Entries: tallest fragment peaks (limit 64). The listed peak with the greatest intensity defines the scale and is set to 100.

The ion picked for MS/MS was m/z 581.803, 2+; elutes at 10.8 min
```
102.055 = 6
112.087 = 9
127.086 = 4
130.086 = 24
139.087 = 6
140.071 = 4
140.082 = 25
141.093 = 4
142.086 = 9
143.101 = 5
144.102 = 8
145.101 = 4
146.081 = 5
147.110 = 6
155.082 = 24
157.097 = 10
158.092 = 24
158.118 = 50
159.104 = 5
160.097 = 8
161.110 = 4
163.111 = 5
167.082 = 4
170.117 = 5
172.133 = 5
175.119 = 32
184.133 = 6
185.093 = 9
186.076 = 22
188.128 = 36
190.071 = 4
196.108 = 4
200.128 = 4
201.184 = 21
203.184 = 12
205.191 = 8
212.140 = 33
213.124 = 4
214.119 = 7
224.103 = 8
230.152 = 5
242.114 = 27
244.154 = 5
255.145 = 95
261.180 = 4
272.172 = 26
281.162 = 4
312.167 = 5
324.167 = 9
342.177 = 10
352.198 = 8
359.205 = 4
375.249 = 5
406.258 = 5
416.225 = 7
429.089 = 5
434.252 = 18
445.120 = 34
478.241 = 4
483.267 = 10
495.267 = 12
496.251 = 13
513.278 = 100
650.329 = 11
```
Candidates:
1. (itraq8)-ETDPGSPR: 0.99
Explained intensity: 45%
Protein: Vigilin (Hdlbp, Q9Z1A6)
Protein positions: 939-946
Precursor neutral mass: 1161.591 Da
Order not fixed by the main ion series: T2-D3
Fragment assignments: 175.12 = y1; 272.17 = y2; 359.21 = y3; 416.23 = y4; 513.28 = y5; 434.25 = b1; 650.33 = b3; 158.09 = y1-NH3; 255.15 = y2-NH3; 342.18 = y3-NH3; 495.27 = y5-H2O; 496.25 = y5-NH3; 406.26 = a1; 224.10 = internal PGS-H2O; 242.11 = internal PGS; 102.06 = immonium E; 112.09 = immonium R-NH3

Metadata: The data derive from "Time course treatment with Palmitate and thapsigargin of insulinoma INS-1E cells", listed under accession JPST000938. The biological source of the sample is Rattus rattus. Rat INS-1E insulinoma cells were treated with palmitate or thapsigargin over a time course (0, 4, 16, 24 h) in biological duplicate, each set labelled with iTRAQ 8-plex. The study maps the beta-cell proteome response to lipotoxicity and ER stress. Experimental condition: material: INS-1E insulinoma cells; strain: INS-1E. The proteins were cleaved with trypsin. The peptide ions were fragmented by HCD; the mass spectrometer was LTQ Orbitrap Velos.